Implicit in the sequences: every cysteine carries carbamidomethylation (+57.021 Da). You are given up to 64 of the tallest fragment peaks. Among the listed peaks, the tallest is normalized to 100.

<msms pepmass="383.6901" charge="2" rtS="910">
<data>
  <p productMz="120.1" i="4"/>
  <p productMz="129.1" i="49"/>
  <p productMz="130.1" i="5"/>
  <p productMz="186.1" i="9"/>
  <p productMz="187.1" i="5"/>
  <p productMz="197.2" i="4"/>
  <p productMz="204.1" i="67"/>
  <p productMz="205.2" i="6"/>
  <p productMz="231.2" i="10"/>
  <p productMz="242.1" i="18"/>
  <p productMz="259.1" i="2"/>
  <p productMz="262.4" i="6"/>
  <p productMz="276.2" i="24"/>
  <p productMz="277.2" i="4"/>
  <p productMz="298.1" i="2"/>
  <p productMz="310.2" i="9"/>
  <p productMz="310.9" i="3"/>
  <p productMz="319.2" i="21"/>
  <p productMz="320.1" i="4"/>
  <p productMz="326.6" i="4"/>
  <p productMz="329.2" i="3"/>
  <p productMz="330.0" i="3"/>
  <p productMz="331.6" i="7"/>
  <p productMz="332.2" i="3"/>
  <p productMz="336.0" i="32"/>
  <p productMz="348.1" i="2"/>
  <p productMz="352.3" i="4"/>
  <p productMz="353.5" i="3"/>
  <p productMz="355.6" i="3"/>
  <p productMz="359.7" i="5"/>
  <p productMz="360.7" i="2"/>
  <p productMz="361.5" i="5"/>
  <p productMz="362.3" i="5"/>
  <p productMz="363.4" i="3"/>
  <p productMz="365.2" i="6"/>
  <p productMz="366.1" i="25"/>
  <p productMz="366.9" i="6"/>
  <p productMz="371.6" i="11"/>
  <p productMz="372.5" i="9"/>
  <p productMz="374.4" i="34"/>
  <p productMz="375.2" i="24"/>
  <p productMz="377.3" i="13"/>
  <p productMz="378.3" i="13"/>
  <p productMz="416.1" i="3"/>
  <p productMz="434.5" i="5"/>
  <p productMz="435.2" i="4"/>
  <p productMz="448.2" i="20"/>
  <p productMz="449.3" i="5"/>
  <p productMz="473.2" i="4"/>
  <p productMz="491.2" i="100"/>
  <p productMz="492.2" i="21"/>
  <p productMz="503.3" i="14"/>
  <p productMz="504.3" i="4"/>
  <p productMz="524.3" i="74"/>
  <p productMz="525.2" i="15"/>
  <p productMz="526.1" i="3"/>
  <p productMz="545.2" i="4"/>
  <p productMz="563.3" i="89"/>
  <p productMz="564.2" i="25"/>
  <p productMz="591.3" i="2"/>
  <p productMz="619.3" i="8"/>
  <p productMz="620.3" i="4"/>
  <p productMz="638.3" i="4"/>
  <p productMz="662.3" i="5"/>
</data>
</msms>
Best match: FKGDDGK
ID confidence: 99%
PTMs: none; Calculated mass: 765.3657 Da; Intensity explained: 56%; Bonds covered: 5 of 6; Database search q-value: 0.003; Source protein: NADP-dependent 3-hydroxy acid dehydrogenase YdfG (ydfG, Q8X505); Protein positions: 190-196; Order not fixed by the main ion series: G3-D4
Assignments: {"y2": 204.1, "y3": 319.2, "y5": 491.2, "y6": 619.3, "y6++": 310.2, "b2": 276.2, "b4": 448.2, "b5": 563.3, "b6": 620.3, "y1-H2O": 129.1, "y2-H2O": 186.1, "y5-H2O": 473.2, "b2-NH3": 259.1, "b5-H2O": 545.2, "prec-H2O++": 374.4, "b4 isotope": 449.3, "y5 isotope": 492.2, "b5 isotope": 564.2}

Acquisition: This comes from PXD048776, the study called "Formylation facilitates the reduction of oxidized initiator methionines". The sample comes from Escherichia coli. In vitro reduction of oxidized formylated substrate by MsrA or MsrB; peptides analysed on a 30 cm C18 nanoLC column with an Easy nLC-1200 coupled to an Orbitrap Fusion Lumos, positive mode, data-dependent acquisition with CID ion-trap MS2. The proteins underwent trypsin digestion. For these spectra the fragmentation method was CID. Low-resolution MS/MS; allow 0.5 m/z on fragment masses.